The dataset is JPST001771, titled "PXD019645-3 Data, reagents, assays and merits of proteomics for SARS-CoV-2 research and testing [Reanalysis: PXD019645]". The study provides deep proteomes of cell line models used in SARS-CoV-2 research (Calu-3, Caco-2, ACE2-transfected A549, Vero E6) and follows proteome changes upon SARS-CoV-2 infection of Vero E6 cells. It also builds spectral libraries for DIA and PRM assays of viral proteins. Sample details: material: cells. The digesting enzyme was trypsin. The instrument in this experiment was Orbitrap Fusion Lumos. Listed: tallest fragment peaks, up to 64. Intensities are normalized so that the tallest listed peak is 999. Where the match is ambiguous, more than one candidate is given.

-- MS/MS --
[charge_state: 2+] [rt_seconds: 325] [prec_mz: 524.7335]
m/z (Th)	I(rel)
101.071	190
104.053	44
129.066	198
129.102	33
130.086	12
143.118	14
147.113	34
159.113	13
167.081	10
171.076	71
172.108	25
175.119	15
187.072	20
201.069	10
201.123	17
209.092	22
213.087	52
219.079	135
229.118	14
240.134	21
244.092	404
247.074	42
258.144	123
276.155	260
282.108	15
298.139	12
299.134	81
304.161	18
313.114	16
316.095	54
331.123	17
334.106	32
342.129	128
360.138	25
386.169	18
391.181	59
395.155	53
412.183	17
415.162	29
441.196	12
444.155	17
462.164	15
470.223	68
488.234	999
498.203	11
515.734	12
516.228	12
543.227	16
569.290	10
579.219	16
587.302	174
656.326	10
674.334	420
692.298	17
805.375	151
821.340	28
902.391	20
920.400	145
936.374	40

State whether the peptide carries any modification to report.
No.

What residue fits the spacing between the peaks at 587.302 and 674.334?
The gap amounts to 87.032; the matching residue is serine (S) at residue mass 87.032.

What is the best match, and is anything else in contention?
GADMSVPDEK - 0.99

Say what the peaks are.
147.11	y1
276.16	y2
391.18	y3
488.23	y4
587.30	y5
674.33	y6
805.38	y7
920.40	y8
129.07	b2
244.09	b3
462.16	b5
129.10	y1-H2O
130.09	y1-NH3
258.14	y2-H2O
470.22	y4-H2O
569.29	y5-H2O
656.33	y6-H2O
902.39	y8-H2O
444.16	b5-H2O
543.23	b6-H2O
101.07	a2
187.07	int. AD
201.07	int. MS-H2O
213.09	int. PD
219.08	int. MS
247.07	int. DM
316.10	int. DMS-H2O
334.11	int. DMS
342.13	int. PDE
441.20	int. VPDE
104.05	M immonium

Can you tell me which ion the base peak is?
m/z 488.234 = y4; the last 4 residues (PDEK), charge 1+.